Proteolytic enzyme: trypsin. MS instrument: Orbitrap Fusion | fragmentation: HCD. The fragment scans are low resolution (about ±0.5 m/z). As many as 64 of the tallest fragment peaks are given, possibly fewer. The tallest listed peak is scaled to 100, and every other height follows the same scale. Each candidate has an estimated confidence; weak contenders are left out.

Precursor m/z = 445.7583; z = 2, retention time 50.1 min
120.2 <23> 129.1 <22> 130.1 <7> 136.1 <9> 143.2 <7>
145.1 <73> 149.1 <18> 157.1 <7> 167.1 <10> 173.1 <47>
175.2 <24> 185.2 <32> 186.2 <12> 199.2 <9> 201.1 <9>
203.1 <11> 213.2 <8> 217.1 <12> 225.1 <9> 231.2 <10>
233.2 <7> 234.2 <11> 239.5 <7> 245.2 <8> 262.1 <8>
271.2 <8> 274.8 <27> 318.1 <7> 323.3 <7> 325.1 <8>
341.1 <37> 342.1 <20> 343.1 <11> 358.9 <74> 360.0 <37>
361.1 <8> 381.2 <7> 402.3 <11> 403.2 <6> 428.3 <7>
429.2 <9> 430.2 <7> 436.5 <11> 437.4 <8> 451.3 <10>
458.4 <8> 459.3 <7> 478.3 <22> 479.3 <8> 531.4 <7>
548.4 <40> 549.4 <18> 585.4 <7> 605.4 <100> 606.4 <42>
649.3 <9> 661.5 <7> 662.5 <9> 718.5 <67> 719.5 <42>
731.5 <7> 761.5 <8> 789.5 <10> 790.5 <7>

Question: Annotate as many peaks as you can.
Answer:
- 175.2: y1 +R
- 451.3: y3 +YI
- 548.4: y4 +P
- 274.8: y4^2
- 605.4: y5 +G
- 718.5: y6 +L
- 789.5: y7 +A
- 173.1: b2 +TA
- 157.1: y1-H2O
- 271.2: y2-NH3
- 531.4: y4-NH3
- 585.4: b6-H2O
- 145.1: a2
- 136.1: Y immonium
- 549.4: y4 13C
- 606.4: y5 13C
- 790.5: y7 13C

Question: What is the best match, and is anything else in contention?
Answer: TALGPYIR
Assignment confidence: 99%
Runners-up: none close